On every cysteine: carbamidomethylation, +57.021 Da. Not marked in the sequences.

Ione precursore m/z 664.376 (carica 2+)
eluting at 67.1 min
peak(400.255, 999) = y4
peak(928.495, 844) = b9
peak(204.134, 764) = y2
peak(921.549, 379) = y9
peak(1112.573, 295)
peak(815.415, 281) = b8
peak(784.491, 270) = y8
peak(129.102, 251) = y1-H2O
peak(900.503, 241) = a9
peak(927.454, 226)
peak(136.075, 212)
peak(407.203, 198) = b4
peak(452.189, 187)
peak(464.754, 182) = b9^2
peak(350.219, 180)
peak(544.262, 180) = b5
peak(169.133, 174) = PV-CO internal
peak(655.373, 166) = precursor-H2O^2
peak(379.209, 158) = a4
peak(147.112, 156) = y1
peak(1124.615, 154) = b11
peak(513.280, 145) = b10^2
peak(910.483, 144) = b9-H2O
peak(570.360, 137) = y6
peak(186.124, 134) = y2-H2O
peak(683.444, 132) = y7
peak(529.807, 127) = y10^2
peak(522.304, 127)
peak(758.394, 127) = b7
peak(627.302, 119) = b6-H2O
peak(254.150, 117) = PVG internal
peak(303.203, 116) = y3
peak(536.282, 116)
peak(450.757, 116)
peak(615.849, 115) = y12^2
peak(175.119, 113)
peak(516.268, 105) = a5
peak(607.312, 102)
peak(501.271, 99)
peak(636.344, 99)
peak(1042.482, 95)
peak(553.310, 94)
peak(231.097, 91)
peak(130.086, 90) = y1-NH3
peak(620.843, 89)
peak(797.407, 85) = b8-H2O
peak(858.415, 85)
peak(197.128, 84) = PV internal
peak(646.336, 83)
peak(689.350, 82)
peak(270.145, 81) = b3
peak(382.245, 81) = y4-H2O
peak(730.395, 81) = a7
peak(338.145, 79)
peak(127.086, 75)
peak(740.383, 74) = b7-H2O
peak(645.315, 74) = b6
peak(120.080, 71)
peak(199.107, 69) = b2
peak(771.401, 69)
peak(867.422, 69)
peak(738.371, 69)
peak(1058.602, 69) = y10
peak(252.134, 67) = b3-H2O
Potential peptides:
#1 PTAHHTLGLPVGK, almost certain, 99%
Modified residues: none
Elemental formula: C60H98N18O16
Calculated mass: 1326.7408 Da
Matched intensity: 73%
Bond coverage: 12 of 12
From protein: NADH-cytochrome b5 reductase 1 (CYB5R1, Q9UHQ9)
Protein positions: 69-81
Protein's organism: Homo sapiens
Cleavage: one end was not made by the enzyme

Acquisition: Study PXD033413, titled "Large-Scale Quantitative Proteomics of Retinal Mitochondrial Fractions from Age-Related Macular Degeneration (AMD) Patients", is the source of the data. Organism of origin: Homo sapiens. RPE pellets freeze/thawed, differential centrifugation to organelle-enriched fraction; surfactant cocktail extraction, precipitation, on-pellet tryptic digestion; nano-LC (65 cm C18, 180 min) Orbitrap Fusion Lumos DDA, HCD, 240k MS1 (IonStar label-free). Sample conditions: material: retinal pigment epithelium, organelle-enriched fraction; clinical group: early AMD (Minnesota Grading System stage 2). The protein sample was treated with trypsin for digestion. These spectra were measured on Orbitrap Fusion Lumos.